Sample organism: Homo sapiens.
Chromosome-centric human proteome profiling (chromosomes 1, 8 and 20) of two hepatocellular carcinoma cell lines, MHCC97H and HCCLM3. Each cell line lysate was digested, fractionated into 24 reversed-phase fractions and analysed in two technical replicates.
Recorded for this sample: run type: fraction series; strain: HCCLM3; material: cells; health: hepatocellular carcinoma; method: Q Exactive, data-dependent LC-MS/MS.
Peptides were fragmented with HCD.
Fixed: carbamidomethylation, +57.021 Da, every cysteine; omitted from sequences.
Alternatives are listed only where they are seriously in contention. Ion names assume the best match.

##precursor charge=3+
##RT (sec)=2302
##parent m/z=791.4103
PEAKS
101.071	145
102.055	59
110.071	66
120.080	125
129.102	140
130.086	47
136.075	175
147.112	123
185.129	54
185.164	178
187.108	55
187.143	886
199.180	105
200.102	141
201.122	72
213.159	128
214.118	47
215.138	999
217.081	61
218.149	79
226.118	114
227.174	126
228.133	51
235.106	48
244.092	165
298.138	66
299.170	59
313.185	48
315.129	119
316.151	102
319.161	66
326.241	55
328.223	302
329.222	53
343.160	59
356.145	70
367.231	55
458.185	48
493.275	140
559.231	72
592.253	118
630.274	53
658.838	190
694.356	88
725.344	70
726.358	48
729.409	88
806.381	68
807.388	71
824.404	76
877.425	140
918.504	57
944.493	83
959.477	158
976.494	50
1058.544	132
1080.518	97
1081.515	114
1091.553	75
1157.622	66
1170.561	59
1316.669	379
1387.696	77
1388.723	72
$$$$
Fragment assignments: 101.071 (imm(Q)), 102.055 (imm(E)), 110.071 (imm(H)), 120.080 (imm(F)), 129.102 (y1-H2O), 130.086 (y1-NH3), 147.112 (y1), 185.164 (int(IV-CO)), 187.143 (a2), 199.180 (int(LI-CO)), 200.102 (int(QA)), 201.122 (y2-NH3), 213.159 (int(IV)), 214.118 (int(VN)), 215.138 (b2), 217.081 (int(TD)), 218.149 (y2), 226.118 (int(PQ)), 227.174 (int(LI)), 235.106 (int(FS)), 244.092 (int(NE)), 298.138 (int(EAP)), 315.129 (int(NEA)), 316.151 (int(VTD)), 326.241 (int(LIV)), 328.223 (b3), 343.160 (int(VNE)), 458.185 (int(DVNE)), 493.275 (y4), 658.838 (y11++), 694.356 (y12++), 807.388 (y14-NH3++), 944.493 (y8), 1091.553 (y9), 1316.669 (y11), 1387.696 (y12)
Sequence: TLIVTDVNEAPQFSQHVFQAK
Match confidence: 0.99
PTMs: none
Protein: Cadherin-17 (CDH17, Q12864)
Position in protein: 554-574
Protein's organism: Homo sapiens
Neutral mass: 2371.209 Da